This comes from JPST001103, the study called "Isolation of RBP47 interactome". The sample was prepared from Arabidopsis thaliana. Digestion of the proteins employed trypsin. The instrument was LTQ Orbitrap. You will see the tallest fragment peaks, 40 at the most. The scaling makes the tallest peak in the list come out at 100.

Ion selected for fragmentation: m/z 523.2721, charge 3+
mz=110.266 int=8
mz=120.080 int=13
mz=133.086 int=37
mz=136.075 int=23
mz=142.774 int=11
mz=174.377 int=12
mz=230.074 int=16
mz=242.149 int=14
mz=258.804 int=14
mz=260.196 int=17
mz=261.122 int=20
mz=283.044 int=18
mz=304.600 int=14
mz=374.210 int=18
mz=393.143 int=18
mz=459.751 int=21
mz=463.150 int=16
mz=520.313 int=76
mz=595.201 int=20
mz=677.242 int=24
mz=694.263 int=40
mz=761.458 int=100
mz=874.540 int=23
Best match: SDYDNVIGALPYLK, 90%
Modified residues: none
Chemical formula: C72H110N16O23
Explained intensity: 72%
Bonds covered: 5 of 13
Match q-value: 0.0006
Measured neutral mass: 1566.794 Da
Order not shown by the fragments: S1-N5, G8-L10, P11-Y12, L13-K14
Identified fragments:
mz=110.266 int=8 unassigned
mz=120.080 int=13 unassigned
mz=133.086 int=37 unassigned
mz=136.075 int=23 imm Y
mz=142.774 int=11 unassigned
mz=174.377 int=12 unassigned
mz=230.074 int=16 unassigned
mz=242.149 int=14 int IGA
mz=258.804 int=14 unassigned
mz=260.196 int=17 y2
mz=261.122 int=20 int PY
mz=283.044 int=18 unassigned
mz=304.600 int=14 unassigned
mz=374.210 int=18 int LPY
mz=393.143 int=18 int YDN
mz=459.751 int=21 unassigned
mz=463.150 int=16 b4-H2O
mz=520.313 int=76 y4
mz=595.201 int=20 b5
mz=677.242 int=24 b6-NH3
mz=694.263 int=40 b6
mz=761.458 int=100 y7
mz=874.540 int=23 y8